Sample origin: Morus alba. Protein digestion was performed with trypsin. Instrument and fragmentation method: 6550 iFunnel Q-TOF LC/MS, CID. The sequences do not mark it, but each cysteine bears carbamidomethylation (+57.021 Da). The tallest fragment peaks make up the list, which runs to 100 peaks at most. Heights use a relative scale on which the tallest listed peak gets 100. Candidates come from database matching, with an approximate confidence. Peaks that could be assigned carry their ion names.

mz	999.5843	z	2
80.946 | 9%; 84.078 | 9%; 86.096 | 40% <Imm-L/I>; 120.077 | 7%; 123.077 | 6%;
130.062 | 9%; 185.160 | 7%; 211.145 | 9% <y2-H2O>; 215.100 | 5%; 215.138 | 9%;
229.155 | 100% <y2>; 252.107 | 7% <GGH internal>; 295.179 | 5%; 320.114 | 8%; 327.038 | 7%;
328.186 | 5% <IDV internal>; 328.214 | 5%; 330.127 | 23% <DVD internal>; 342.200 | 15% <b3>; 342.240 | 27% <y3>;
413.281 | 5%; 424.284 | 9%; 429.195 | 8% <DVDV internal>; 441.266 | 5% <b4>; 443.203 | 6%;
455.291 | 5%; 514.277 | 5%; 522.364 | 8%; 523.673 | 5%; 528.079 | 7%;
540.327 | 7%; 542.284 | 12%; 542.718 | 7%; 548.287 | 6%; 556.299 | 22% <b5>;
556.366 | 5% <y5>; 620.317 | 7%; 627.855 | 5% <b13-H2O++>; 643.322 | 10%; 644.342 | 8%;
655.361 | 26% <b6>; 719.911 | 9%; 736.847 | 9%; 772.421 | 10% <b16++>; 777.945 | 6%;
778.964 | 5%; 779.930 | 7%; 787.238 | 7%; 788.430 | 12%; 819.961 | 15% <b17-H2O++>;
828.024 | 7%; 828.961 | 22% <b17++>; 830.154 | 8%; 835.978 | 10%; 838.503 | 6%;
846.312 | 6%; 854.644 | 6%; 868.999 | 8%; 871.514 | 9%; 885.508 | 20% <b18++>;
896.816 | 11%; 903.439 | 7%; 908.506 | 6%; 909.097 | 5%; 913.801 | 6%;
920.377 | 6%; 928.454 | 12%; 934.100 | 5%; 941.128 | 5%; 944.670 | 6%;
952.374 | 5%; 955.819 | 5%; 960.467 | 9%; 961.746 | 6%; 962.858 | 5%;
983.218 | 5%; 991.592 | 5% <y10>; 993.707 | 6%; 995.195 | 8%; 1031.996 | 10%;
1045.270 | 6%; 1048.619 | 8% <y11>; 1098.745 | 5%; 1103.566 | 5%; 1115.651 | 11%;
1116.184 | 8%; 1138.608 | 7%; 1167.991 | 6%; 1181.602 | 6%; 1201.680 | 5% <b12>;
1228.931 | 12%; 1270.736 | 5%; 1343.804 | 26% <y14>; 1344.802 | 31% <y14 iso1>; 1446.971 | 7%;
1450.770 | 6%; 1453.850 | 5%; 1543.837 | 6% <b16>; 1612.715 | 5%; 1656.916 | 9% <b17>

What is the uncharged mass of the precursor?
1997.154 Da, obtained as 2 × (m/z − 1.00728).

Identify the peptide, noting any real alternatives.
LIDVDVPVVGGHAGITILPL (confident)

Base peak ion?
m/z: 229.155 | Ion: y2 | Description: the last 2 residues (PL), charge 1+